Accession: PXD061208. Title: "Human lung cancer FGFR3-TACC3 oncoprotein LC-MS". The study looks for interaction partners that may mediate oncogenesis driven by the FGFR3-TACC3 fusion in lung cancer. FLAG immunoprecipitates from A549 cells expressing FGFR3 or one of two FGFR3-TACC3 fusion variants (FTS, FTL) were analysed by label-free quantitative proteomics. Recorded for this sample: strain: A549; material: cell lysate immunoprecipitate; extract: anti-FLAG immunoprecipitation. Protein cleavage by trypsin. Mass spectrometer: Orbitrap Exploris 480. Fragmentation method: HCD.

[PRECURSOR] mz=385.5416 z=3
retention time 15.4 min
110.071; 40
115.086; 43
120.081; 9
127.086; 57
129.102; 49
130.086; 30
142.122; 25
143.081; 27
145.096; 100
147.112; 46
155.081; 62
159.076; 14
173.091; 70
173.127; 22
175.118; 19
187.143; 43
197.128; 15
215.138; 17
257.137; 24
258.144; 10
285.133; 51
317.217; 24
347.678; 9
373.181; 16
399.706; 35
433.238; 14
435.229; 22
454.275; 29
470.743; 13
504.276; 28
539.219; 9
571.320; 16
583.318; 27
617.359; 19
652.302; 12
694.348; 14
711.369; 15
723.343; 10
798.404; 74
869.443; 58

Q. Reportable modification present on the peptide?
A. No.

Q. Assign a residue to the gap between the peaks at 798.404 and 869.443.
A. Here the gap is 71.039, a match for alanine (A) with its residue mass of 71.037.

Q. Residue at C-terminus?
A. Lysine, symbol K.

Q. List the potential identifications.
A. ITAASQEHGLK
Est. probability: 99%
Runners-up: none found

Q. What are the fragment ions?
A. 145.096 (internal TA-CO) | 798.404 (y7) | 173.091 (internal TA) | 155.081 (internal TA-H2O) | 869.443 (y8) | 129.102 (y1-H2O) | 147.112 (y1) | 115.086 (internal AA-CO) | 187.143 (a2) | 110.071 (imm. H) | 399.706 (y7^2) | 130.086 (y1-NH3) | 454.275 (y4) | 583.318 (y5) | 143.081 (internal AA) | 317.217 (y3) | 435.229 (y8^2) | 215.138 (b2) | 197.128 (b2-H2O) | 711.369 (y6) | 159.076 (internal AS) | 694.348 (y6-NH3) | 470.743 (y9^2) | 347.678 (y6-NH3^2)

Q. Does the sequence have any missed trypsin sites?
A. Missed cleavages: none.

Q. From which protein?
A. Large ribosomal subunit protein bL20m (MRPL20, Q9BYC9), residues 72 to 82.